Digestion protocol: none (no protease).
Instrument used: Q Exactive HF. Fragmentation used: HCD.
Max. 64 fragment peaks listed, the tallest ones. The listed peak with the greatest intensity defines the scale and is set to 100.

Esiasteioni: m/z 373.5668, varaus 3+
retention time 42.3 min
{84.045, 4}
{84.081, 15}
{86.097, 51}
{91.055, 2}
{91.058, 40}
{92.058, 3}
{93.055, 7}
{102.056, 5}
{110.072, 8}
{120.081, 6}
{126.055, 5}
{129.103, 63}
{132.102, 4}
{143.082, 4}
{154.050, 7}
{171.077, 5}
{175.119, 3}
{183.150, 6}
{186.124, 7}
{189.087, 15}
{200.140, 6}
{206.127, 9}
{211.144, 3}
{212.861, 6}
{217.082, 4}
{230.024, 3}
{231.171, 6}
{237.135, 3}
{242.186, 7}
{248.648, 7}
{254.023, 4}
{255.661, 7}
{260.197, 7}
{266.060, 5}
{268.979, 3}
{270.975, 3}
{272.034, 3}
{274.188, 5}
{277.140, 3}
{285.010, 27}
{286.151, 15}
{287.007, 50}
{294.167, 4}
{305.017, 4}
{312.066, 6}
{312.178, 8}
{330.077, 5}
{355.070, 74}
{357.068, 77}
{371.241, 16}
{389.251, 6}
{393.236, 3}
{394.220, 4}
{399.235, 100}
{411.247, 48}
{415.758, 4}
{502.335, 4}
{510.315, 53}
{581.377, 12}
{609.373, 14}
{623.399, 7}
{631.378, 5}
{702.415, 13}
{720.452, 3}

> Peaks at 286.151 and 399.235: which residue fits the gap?
The gap amounts to 113.084; the matching residue is leucine or isoleucine (L/I) at residue mass 113.084.

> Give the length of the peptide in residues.
Length: 9 residues.

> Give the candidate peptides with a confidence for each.
REIPIVHRV
Confidence: almost certain, 99%

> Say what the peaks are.
84.045 is immonium E-18; 86.097 is immonium L/I; 102.056 is immonium E; 110.072 is immonium H; 206.127 is y3(2+); 248.648 is b4(2+); 255.661 is y4(2+); 274.188 is y2; 286.151 is b2; 371.241 is a3; 393.236 is y3-18; 394.220 is y3-17; 399.235 is b3; 411.247 is y3; 510.315 is y4; 581.377 is a5; 609.373 is b5; 623.399 is y5; 720.452 is y6

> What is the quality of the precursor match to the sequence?
Taking 373.5646 as the calculated m/z, the error equals +5.9 ppm.

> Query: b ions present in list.
b2, b3, b4 and b5.